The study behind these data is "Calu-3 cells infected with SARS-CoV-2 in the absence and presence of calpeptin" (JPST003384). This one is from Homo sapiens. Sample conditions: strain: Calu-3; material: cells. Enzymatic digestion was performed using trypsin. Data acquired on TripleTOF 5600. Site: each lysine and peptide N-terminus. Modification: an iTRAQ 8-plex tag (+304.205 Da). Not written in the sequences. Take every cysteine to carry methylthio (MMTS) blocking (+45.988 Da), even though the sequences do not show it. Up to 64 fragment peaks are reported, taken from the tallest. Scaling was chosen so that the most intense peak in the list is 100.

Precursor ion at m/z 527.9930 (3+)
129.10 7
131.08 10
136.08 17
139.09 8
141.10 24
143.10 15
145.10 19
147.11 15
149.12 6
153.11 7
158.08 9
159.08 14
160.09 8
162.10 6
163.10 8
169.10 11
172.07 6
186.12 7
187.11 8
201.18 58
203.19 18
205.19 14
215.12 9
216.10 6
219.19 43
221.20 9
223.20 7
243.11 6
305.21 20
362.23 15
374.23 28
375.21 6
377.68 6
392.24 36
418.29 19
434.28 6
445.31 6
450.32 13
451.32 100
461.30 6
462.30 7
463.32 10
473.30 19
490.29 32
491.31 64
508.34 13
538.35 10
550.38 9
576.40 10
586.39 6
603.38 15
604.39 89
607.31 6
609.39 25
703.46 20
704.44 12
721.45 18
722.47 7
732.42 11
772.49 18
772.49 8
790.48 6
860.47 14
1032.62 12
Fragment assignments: cleaved tag (305.21), b(1) (392.24), y(1) (451.32), b(2)-18 (473.30), b(2) (491.31), y(2) (550.38), b(3) (604.39), b(4) (703.46), y(4) (721.45), b(5)-18 (772.49), b(5) (790.48)
Ranked matches:
1) SVLVSAGNVK (0.90)
Calculated mass: 1580.9711 Da | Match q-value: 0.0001 | Taxon: Homo sapiens | Observed mass: 1580.957 Da | Order taken from the database: G7-N8